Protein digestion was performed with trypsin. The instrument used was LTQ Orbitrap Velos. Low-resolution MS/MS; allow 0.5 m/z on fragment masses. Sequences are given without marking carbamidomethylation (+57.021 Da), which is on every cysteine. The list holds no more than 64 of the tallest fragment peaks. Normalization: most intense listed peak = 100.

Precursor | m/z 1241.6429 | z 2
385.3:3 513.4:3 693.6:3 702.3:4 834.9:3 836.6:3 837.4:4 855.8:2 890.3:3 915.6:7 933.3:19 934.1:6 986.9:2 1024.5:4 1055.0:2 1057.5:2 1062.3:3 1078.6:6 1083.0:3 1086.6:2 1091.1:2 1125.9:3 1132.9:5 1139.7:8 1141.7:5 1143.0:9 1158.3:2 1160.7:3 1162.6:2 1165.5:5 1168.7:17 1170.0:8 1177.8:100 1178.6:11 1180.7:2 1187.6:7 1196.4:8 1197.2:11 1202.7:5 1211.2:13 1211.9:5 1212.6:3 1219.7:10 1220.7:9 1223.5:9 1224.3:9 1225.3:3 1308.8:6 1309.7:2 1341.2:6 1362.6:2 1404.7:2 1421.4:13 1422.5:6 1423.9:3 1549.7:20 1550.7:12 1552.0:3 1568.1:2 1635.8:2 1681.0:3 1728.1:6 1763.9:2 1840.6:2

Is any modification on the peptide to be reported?
No.

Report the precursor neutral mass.
The expression (m/z − 1.00728) × 2 evaluates to 2481.271 Da.

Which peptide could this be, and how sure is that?
TMGCIRVDKITEYLCEPLRK
Confidence: near certain, 99%

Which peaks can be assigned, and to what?
1549.7: y(12) or b(13)-H2O; 933.3: b(8); 1168.7: b(19)++; 1421.4: y(11); 915.6: y(7); 1308.8: y(10); 1078.6: y(8); 934.1: b(8) isotope; 1422.5: y(11) isotope; 702.3: b(6)-NH3; 1681.0: b(14); 513.4: y(4); 1309.7: y(10) isotope; 1763.9: y(14)

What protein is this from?
AP-1 complex subunit beta-1 (AP1B1, Q10567), residues 109 to 128 (shared; other genes: 1).